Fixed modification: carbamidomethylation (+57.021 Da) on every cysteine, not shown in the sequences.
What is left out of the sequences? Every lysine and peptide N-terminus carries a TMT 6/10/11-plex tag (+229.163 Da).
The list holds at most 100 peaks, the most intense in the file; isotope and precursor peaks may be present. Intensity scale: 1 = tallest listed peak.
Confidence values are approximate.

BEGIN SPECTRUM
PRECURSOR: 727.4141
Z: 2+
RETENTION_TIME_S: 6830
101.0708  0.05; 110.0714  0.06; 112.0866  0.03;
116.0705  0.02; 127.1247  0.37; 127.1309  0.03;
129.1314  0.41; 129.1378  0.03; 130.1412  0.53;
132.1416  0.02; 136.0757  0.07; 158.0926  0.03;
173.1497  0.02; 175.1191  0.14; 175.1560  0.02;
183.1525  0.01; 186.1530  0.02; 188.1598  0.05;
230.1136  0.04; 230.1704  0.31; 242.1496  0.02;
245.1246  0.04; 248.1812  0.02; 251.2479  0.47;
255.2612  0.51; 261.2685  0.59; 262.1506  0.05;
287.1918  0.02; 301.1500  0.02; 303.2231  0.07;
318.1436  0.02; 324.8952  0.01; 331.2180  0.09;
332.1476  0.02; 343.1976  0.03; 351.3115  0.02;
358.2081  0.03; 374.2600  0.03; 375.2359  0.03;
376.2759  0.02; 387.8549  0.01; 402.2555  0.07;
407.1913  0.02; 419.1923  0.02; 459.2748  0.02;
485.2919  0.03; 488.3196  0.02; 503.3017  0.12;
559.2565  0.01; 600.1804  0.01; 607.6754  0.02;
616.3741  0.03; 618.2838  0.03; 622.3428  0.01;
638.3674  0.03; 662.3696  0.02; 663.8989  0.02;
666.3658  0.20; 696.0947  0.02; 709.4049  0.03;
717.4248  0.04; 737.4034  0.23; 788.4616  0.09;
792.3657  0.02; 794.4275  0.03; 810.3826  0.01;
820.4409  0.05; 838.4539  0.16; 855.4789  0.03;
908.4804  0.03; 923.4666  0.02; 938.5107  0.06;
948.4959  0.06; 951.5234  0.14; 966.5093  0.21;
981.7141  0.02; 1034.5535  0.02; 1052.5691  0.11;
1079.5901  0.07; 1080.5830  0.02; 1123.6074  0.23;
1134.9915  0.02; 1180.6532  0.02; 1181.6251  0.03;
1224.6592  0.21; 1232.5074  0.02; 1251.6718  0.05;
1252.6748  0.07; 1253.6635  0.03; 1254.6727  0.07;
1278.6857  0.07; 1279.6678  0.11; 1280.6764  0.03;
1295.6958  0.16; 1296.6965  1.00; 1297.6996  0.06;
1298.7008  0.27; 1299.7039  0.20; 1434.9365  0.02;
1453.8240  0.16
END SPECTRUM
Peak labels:
- y1 +R, 175.1191
- y2 +S, 262.1506
- y3 +L, 375.2359
- y4 +L, 488.3196
- y5 +Q, 616.3741
- y6 +T, 717.4248
- y7 +A, 788.4616
- y8 +Y, 951.5234
- y9 +T, 1052.5691
- y10 +A, 1123.6074
- b1 +T, 331.2180
- b2 +A, 402.2555
- b3 +T, 503.3017
- b4 +Y, 666.3658
- b5 +A, 737.4034
- b6 +T, 838.4539
- b7 +Q, 966.5093
- b8 +L, 1079.5901
- y1-NH3, 158.0926
- y2-NH3, 245.1246
- y3-NH3, 358.2081
- y9-H2O, 1034.5535
- b3-H2O, 485.2919
- b6-H2O, 820.4409
- b7-H2O, 948.4959
- a1, 303.2231
- a2, 374.2600
- a4, 638.3674
- a5, 709.4049
- a7, 938.5107
- precursor, 1453.8240
- ATQ internal, 301.1500
- TQL internal, 343.1976
- ATYA internal, 407.1913
- Imm-Q, 101.0708
- Imm-R-NH3, 112.0866
- Imm-Y, 136.0757
- whole tag, 230.1704
- tag reporter, 127.1247
- tag reporter, 127.1309
- tag reporter, 129.1314
- tag reporter, 129.1378
- tag reporter, 130.1412
Suggested sequence: TATYATQLLSR
Posterior probability: 99%
Alternative assignments: none
Modifications: only the fixed ones
Formula: C61[13C]4H109N16[15N]O20
Error: -0.2 ppm
Measured neutral mass: 1452.814 Da

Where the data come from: Sample species: Mytilus galloprovincialis. Protease used: trypsin. Acquired on LTQ Orbitrap Elite.